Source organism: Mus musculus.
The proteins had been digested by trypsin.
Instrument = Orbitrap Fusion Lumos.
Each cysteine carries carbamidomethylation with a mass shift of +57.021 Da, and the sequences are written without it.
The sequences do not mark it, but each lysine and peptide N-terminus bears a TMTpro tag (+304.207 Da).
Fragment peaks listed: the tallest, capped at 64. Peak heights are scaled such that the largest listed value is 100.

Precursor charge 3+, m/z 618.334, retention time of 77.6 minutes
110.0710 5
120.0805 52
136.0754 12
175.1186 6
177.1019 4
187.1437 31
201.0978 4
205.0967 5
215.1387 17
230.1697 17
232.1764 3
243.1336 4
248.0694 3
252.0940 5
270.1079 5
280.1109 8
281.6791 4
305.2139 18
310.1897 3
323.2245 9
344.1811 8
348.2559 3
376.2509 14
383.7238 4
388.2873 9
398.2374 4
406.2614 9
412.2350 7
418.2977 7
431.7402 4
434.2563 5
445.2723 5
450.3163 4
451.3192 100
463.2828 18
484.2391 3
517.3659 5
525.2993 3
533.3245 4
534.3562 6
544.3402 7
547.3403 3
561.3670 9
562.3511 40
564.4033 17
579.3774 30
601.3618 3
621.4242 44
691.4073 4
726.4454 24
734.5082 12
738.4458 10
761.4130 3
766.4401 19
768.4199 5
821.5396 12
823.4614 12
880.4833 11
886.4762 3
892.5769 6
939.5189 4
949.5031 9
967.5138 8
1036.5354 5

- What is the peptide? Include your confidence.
  ASVGFGGSCFQK
Confidence: 99%

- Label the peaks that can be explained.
  120.08 F immonium | 177.10 GF-CO internal | 205.10 GF internal | 248.07 SC internal | 281.68 y2-NH3^2 | 305.21 tag ion | 348.26 a1 | 376.25 b1 | 445.27 b2-H2O | 451.32 y1 | 463.28 b2 | 534.36 a3 | 544.34 b3-H2O | 561.37 y2-H2O | 562.35 b3 | 579.38 y2 | 601.36 b4-H2O | 726.45 y3 | 738.45 a5 | 766.44 b5 | 823.46 b6 | 880.48 b7 | 886.48 y4 | 939.52 a8 | 949.50 b8-H2O | 967.51 b8

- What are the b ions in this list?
  b1, b2, b3, b5, b6, b7 and b8.

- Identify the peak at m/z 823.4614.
  The peak at m/z 823.4614 comes from b6, that is, the first 6 residues (ASVGFG), charge 1+.

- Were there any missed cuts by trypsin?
  Zero missed sites.

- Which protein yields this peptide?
  UDP-glucose 6-dehydrogenase (Ugdh, O70475), residues 268 to 279.